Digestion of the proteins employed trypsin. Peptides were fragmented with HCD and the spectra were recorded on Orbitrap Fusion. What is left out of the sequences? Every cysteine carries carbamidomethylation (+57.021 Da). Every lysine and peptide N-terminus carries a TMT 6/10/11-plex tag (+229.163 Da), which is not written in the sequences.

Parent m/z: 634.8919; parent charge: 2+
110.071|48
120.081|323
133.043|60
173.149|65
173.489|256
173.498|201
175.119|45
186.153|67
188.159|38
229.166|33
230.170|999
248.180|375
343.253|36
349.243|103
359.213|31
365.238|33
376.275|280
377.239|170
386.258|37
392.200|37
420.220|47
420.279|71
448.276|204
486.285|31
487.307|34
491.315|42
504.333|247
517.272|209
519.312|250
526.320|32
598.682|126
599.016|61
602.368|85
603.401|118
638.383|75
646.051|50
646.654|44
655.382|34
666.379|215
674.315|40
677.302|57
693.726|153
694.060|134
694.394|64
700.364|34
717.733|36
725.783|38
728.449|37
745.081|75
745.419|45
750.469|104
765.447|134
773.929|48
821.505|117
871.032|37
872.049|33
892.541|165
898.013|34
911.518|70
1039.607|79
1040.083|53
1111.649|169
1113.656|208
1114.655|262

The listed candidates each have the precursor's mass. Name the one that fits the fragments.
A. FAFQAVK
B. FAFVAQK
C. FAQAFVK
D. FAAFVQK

Answer: D
b and y ions matched: 5 for A, 7 for B, 5 for C and 11 for D.

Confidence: 0.99
Assignments: 120.081 is imm F, 230.170 is whole tag, 349.243 is a1+, 376.275 is y1+, 377.239 is b1+, 420.279 is a2+, 448.276 is b2+, 487.307 is y2-NH3+, 491.315 is a3+, 504.333 is y2+, 519.312 is b3+, 603.401 is y3+, 638.383 is a4+, 666.379 is b4+, 750.469 is y4+, 765.447 is b5+, 821.505 is y5+, 892.541 is y6+